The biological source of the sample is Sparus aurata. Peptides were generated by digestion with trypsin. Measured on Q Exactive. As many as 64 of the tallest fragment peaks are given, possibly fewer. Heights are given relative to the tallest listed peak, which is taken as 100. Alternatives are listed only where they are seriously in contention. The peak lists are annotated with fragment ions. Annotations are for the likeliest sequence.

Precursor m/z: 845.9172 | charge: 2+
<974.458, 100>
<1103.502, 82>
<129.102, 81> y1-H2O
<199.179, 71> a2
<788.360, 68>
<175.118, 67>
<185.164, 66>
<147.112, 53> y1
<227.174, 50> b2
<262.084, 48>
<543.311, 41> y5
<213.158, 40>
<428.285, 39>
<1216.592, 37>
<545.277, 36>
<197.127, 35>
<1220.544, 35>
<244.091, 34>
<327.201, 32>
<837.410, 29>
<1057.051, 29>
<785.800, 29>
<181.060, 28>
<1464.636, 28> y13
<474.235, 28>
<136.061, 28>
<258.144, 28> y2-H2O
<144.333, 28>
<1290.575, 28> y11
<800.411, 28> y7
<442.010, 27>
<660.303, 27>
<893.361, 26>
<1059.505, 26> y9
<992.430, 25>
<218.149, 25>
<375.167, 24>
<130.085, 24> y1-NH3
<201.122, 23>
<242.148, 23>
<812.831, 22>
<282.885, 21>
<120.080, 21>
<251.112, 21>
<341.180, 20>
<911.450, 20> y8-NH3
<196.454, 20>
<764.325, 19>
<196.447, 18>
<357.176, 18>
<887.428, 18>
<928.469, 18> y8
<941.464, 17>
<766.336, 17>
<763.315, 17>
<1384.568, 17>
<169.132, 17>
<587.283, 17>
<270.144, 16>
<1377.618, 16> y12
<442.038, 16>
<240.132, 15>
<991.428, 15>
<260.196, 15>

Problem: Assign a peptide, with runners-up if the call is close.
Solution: {"ILSSAC[+57.0215]MQEQGPLEK": "90%"}
Another precursor seems to contribute: LVNM[+15.9949]LESVQDNQQR, 2+, precursor 845.41. Ions: y1 175.118, b2 213.158, b3 327.201, b4 474.235, y4 545.277, y5 660.303, y6 788.360, y7 887.428, y8 974.458, y9 1103.502, y10 1216.592